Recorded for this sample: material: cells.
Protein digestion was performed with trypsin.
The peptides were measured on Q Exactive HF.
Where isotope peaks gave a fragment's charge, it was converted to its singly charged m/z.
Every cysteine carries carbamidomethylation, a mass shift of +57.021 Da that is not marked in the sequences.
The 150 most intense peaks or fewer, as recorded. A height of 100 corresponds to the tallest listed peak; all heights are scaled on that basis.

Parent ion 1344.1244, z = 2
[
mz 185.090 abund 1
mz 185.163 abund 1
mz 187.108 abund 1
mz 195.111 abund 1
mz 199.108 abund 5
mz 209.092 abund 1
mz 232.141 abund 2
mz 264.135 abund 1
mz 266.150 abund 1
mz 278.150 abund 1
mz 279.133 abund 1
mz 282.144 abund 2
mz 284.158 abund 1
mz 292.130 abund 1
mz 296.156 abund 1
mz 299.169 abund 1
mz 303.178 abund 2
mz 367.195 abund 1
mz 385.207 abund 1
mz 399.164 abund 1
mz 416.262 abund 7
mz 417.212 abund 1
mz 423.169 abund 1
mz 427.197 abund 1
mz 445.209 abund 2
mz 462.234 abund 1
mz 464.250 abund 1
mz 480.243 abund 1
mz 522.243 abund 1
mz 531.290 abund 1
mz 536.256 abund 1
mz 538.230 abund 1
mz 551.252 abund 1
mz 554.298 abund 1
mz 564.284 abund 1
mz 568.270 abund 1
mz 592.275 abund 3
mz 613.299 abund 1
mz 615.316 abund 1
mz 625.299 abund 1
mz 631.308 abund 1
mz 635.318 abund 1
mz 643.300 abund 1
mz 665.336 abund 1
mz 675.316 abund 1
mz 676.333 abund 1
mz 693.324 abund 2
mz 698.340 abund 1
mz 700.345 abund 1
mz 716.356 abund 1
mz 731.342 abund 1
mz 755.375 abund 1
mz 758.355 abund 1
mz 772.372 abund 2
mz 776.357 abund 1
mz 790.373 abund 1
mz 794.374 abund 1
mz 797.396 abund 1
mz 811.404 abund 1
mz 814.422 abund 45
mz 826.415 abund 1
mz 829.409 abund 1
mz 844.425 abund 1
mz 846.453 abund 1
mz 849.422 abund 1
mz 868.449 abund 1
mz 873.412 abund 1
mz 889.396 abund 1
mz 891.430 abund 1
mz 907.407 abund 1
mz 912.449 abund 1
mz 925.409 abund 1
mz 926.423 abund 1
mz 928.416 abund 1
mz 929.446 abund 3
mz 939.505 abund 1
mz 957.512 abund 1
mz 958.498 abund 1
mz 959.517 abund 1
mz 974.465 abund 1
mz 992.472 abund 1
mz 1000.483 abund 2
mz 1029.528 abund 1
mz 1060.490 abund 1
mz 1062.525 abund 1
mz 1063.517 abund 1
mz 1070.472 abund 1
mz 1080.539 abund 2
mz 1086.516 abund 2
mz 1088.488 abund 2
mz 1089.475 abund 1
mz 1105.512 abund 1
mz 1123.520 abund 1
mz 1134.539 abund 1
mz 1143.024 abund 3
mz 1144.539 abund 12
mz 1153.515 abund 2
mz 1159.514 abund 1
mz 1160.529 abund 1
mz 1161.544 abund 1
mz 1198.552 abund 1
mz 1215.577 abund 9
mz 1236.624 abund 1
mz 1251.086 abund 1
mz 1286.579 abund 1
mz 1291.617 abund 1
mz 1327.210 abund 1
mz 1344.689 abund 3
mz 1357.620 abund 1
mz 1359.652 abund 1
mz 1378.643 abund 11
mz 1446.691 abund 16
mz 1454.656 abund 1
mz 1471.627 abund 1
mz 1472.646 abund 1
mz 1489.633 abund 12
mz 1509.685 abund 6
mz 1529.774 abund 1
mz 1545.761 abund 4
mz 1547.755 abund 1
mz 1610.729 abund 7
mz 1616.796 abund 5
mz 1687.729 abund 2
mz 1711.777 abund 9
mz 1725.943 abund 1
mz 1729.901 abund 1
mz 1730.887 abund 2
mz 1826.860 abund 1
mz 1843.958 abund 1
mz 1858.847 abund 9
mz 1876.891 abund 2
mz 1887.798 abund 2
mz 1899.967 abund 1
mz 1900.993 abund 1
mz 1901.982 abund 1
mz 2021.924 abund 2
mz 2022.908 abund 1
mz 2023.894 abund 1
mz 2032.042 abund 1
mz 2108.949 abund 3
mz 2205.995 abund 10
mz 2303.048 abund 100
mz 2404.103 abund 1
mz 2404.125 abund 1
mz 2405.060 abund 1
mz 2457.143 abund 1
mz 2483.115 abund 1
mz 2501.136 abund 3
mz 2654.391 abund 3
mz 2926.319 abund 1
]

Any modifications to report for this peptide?
No modifications to list.

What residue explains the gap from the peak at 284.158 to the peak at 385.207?
The gap is 101.049, which matches threonine (T), residue mass 101.048.

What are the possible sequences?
{"SVPTPPSYFTTMYAGSADPWDLAGR": "near certain, 99%"}

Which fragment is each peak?
185.09 int PS | 187.11 b2 | 195.11 int PP | 199.11 int PT | 232.14 y2 | 264.14 int PPS-H2O | 266.15 b3-H2O | 282.14 int PPS | 284.16 b3 | 292.13 int YAG | 303.18 y3 | 367.20 b4-H2O | 385.21 b4 | 399.16 int DPW | 416.26 y4 | 423.17 int MYAG | 445.21 int PPSY | 464.25 b5-H2O | 480.24 int PTPPS | 531.29 y5 | 592.28 int PPSYF | 693.32 int PPSYFT | 700.35 y6-NH3 | 797.40 y7-NH3 | 811.40 b8-H2O | 814.42 y7 | 829.41 b8 | 929.45 y8 | 1000.48 y9 | 1143.02 y21-H2O 2+ | 1144.54 y11 | 1198.55 y12-NH3 | 1215.58 y12 | 1251.09 y23 2+ | 1378.64 y13 | 1454.66 b13-H2O | 1509.69 y14 | 1610.73 y15 | 1711.78 y16 | 1858.85 y17 | 2021.92 y18 | 2108.95 y19 | 2206.00 y20 | 2303.05 y21 | 2404.10 y22 | 2501.14 y23

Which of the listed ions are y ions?
y2, y3, y4, y5, y7, y8, y9, y11, y12, y13, y14, y15, y16, y17, y18, y19, y20, y21, y22 and y23.